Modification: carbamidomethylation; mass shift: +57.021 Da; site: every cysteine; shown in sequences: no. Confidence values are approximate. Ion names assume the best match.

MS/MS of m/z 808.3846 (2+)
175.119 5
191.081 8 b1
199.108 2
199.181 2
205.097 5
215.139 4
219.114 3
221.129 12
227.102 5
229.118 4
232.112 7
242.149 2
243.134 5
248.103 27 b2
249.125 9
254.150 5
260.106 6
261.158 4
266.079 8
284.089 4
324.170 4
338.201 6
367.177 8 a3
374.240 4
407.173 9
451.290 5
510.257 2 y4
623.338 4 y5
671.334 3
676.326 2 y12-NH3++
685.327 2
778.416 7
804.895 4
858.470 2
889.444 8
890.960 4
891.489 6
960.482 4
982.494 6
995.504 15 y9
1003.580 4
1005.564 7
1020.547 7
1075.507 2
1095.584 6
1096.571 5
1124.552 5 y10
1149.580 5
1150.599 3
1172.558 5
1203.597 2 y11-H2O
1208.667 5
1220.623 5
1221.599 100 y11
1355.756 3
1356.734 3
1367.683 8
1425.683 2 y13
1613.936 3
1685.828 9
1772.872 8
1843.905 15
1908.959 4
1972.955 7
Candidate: (+43.01)-FGFPEGSVELYAEK (90%)
Molecular formula: C75H106N16O24; Theoretical neutral mass: 1614.7566 Da; Explained intensity: 39%; Bond coverage: 7 of 13; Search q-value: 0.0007; Protein match: 40S ribosomal protein S3 (NEMVEDRAFT_v1g158071, A7RFX1); Taxon: Nematostella vectensis; Order not fixed by the main ion series: G6-E9, Y11-K14

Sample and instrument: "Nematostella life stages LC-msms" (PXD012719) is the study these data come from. Organism(s): Nematostella vectensis. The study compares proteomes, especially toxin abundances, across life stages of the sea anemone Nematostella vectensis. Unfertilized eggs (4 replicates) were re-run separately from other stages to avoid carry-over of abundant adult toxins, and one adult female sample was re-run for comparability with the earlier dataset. For digestion, trypsin was used. The data come from Q Exactive. Fragment peaks have been charge-reduced to 1+ wherever their charge could be determined.